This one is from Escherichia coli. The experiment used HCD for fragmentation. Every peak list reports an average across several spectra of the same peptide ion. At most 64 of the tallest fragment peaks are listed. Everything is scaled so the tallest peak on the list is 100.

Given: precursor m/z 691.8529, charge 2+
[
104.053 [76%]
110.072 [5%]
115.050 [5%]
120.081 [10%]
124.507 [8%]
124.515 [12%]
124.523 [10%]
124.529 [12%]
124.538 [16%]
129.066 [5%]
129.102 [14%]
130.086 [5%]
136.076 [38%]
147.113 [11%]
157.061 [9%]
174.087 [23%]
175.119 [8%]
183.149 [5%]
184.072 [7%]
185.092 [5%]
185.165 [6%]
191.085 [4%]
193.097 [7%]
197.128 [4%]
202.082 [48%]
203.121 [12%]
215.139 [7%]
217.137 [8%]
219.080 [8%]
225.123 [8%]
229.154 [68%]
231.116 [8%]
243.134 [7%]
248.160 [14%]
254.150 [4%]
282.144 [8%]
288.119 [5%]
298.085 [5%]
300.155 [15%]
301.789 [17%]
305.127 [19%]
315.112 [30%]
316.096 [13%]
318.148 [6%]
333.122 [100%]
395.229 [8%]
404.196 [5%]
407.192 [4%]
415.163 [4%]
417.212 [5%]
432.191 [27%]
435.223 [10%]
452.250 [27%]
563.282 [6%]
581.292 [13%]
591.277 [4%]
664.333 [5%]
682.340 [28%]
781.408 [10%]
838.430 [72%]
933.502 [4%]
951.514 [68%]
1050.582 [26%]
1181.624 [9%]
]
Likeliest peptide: NSMVIGVTEGFTK (0.99)
Monoisotopic mass: 1381.6912 Da
Intensity explained: 70%
From protein: Large ribosomal subunit protein uL6 (rplF, P0AG55)
Species: Escherichia coli
Assignments:
333.122  b3
104.053  imm. M
838.430  y8
951.514  y9
202.082  b2
315.112  b3-H2O
682.340  y6
432.191  b4
452.250  y4
1050.582  y10
174.087  a2
305.127  a3
248.160  y2
129.102  y1-H2O
316.096  b3-NH3
581.292  y5
203.121  internal-MV-CO
147.113  y1
435.223  y4-NH3
120.081  imm. F
781.408  y7
1181.624  y11
231.116  internal-MV
395.229  y3
219.080  internal-SM
184.072  b2-H2O
318.148  internal-SMV
563.282  y5-H2O
130.086  y1-NH3
404.196  a4
664.333  y6-H2O
288.119  internal-TEG
415.163  b4-NH3
191.085  internal-SM-CO
933.502  y9-H2O